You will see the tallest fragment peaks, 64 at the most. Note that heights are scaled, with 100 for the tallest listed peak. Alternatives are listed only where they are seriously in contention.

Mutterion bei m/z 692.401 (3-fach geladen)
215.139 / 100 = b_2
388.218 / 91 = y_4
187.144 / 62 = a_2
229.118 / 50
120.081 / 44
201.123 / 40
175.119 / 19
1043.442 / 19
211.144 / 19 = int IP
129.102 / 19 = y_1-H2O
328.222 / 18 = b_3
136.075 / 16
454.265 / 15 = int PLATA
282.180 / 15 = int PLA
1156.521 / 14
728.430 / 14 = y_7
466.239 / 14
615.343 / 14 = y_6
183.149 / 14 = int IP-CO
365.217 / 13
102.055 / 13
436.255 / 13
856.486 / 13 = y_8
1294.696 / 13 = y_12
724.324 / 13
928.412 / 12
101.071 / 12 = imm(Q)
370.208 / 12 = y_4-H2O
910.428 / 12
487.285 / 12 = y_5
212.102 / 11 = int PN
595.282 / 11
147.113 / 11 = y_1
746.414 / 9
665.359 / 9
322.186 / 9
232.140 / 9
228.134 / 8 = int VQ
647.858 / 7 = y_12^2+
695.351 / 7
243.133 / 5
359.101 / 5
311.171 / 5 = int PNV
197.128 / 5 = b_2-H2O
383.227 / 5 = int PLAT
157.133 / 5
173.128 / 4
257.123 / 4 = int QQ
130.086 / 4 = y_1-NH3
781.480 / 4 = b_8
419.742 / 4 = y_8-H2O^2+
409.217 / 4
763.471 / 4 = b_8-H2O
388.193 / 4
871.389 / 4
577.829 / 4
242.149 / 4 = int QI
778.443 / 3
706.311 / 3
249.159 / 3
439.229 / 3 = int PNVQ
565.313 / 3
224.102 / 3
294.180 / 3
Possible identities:
1. TIIPLATAPNVQQIQVPGSK	90%
Theoretical neutral mass: 2074.1786 Da
Source protein: Protein lin-54 homolog (LIN54, Q6MZP7)
Location: 338-357
Measured neutral mass: 2074.181 Da
Order not fixed by the main ion series: T1-I2, P4-A8, P9-Q12, P17-S19

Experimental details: The sample was taken from Homo sapiens. Sample details: method: strong cation exchange fractionation; extract: strong cation exchange peptide fraction; fraction: SCX fraction 4. Digestion of the proteins employed trypsin. Acquired with HCD fragmentation.